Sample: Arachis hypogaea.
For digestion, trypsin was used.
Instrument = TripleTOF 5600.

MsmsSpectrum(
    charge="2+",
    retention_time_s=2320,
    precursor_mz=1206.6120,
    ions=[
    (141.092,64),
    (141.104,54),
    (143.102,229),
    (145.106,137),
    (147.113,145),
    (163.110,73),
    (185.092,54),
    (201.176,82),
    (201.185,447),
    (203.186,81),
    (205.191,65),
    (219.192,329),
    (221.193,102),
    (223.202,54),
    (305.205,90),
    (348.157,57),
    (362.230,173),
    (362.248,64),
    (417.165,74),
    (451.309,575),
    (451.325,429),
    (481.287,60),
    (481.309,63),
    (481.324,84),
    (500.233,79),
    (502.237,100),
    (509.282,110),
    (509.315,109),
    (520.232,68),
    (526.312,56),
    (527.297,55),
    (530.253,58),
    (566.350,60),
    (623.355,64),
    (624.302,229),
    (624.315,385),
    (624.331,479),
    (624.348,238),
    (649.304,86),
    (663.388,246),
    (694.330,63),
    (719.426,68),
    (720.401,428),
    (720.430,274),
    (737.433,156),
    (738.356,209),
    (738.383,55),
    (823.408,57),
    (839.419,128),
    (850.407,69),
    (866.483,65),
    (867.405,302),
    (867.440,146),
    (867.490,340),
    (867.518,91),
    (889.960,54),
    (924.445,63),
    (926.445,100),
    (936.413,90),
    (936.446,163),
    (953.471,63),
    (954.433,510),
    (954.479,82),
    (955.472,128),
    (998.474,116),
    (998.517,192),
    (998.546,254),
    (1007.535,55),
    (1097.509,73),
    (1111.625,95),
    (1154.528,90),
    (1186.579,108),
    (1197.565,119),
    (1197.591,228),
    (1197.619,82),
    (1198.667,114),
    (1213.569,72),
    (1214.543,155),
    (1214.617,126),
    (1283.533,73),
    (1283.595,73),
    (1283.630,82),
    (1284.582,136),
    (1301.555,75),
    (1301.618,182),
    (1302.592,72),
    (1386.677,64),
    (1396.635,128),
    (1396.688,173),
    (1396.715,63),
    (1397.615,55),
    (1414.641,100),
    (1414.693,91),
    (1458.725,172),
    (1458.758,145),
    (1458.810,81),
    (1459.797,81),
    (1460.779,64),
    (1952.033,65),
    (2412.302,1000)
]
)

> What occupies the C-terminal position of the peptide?
K, lysine.

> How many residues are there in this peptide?
It has 16 residues.

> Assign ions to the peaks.
SPY internal 348.157, b1 362.230, y1 451.325, a2 481.309, y2 566.350, b3 624.331, y3 663.388, y4 720.430, b4 738.383, a5 839.419, b5 867.405, y5 867.490, b6-H2O 936.446, b6 954.433, y6 998.517, y7 1111.625, a8 1186.579, p-H2O²⁺ 1197.591, y8 1198.667, b8 1214.543, b9-H2O 1283.595, b9-NH3 1284.582, b9 1301.618, b10-H2O 1396.688, b10 1414.693, y10 1458.758

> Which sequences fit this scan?
(+304.21)-GFDNESPYSIMFGPDK(+304.21) (prob. 99%)

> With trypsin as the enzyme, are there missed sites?
Missed cleavages: none.

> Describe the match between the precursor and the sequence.
Compared with the calculated m/z (1206.6037), the error amounts to +6.9 ppm.